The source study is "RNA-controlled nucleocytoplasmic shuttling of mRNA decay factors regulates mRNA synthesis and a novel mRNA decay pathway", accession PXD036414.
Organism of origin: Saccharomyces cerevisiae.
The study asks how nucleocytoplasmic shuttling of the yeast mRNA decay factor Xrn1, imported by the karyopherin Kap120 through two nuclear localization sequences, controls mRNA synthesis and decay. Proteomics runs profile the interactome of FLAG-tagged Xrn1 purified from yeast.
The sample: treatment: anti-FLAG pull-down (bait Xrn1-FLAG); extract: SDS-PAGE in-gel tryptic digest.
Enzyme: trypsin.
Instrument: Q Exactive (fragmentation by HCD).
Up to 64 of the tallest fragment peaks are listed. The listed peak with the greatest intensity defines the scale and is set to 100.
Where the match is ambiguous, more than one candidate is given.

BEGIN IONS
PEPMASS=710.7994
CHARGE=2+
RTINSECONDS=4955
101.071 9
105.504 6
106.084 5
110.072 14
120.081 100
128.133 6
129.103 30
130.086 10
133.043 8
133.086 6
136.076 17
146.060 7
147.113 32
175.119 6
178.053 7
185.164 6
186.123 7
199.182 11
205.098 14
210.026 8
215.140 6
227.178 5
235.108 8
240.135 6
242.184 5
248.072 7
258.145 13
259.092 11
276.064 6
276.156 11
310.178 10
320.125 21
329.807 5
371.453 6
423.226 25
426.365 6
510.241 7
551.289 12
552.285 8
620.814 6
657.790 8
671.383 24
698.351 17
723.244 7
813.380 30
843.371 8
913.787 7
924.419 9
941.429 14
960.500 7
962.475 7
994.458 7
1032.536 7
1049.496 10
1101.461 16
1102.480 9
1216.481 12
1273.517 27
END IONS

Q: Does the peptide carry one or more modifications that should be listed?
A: Yes. Present: carbamidomethylation on C4.

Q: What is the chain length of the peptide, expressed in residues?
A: Residue count: 11.

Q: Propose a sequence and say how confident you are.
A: FGDC[+57.0215]QDFQFEK
Probability correct: 99%

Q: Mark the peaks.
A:
| m/z | ion |
|---|---|
| 147.113 | y1+ |
| 276.156 | y2+ |
| 423.226 | y3+ |
| 551.289 | y4+ |
| 698.351 | y5+ |
| 813.380 | y6+ |
| 941.429 | y7+ |
| 1101.461 | y8+ |
| 1216.481 | y9+ |
| 1273.517 | y10+ |
| 205.098 | b2+ |
| 320.125 | b3+ |
| 723.244 | b6+ |
| 129.103 | y1-H2O+ |
| 130.086 | y1-NH3+ |
| 258.145 | y2-H2O+ |
| 924.419 | y7-NH3+ |
| 248.072 | int(DC[+57.0215]-CO) |
| 276.064 | int(DC[+57.0215]) |
| 101.071 | immonium Q |
| 120.081 | immonium F |
| 133.043 | immonium C(cam) |

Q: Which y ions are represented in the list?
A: y1, y2, y3, y4, y5, y6, y7, y8, y9 and y10.

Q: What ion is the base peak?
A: Identity of m/z 120.081: immonium F - the immonium ion of phenylalanine.